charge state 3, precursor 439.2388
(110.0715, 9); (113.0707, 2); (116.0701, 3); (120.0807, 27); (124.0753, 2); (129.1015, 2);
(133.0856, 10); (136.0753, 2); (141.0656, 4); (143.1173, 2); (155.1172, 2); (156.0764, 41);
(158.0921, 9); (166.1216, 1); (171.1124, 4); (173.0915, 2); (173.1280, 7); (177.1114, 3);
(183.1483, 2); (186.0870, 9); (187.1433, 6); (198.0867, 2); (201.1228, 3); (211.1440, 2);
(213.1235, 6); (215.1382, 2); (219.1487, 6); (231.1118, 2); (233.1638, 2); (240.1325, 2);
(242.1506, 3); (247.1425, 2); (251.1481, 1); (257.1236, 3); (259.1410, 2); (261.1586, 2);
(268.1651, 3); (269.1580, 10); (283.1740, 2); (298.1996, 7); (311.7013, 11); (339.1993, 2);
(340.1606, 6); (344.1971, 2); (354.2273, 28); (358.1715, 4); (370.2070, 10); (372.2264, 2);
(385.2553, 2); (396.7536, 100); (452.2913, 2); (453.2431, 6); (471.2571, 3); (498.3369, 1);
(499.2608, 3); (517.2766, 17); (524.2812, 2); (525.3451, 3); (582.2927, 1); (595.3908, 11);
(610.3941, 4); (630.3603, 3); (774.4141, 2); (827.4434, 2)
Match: NNSLLSGIIDGGR (probable, 90%)
Modifications: none | Formula: C54H94N18O20 | Calculated monoisotopic mass: 1314.6892 Da | Neutral mass: 1314.695 Da
What each peak is:
(110.0715, 9) (n/a); (113.0707, 2) (n/a); (116.0701, 3) (n/a); (120.0807, 27) (n/a); (124.0753, 2) (n/a); (129.1015, 2) (n/a);
(133.0856, 10) (n/a); (136.0753, 2) (n/a); (141.0656, 4) (n/a); (143.1173, 2) (n/a); (155.1172, 2) (n/a); (156.0764, 41) (n/a);
(158.0921, 9) (y1-NH3); (166.1216, 1) (n/a); (171.1124, 4) (n/a); (173.0915, 2) (n/a); (173.1280, 7) (n/a); (177.1114, 3) (n/a);
(183.1483, 2) (n/a); (186.0870, 9) (n/a); (187.1433, 6) (n/a); (198.0867, 2) (n/a); (201.1228, 3) (n/a); (211.1440, 2) (n/a);
(213.1235, 6) (n/a); (215.1382, 2) (n/a); (219.1487, 6) (n/a); (231.1118, 2) (n/a); (233.1638, 2) (n/a); (240.1325, 2) (n/a);
(242.1506, 3) (n/a); (247.1425, 2) (n/a); (251.1481, 1) (n/a); (257.1236, 3) (n/a); (259.1410, 2) (y5(2+)); (261.1586, 2) (n/a);
(268.1651, 3) (n/a); (269.1580, 10) (n/a); (283.1740, 2) (n/a); (298.1996, 7) (n/a); (311.7013, 11) (n/a); (339.1993, 2) (n/a);
(340.1606, 6) (n/a); (344.1971, 2) (y7(2+)); (354.2273, 28) (n/a); (358.1715, 4) (n/a); (370.2070, 10) (n/a); (372.2264, 2) (n/a);
(385.2553, 2) (n/a); (396.7536, 100) (n/a); (452.2913, 2) (n/a); (453.2431, 6) (n/a); (471.2571, 3) (n/a); (498.3369, 1) (n/a);
(499.2608, 3) (y5-H2O); (517.2766, 17) (y5); (524.2812, 2) (b5-H2O); (525.3451, 3) (n/a); (582.2927, 1) (n/a); (595.3908, 11) (n/a);
(610.3941, 4) (n/a); (630.3603, 3) (y6); (774.4141, 2) (y8); (827.4434, 2) (n/a)

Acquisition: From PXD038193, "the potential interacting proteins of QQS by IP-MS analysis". The sample derives from Arabidopsis thaliana. Experimental condition: material: anthers; time: flower stage 12-15; genotype: QQS overexpression (35S:QQS-Flag); extract: anti-FLAG immunoprecipitation. Protease: trypsin. Spectra from LTQ, fragmentation method HCD.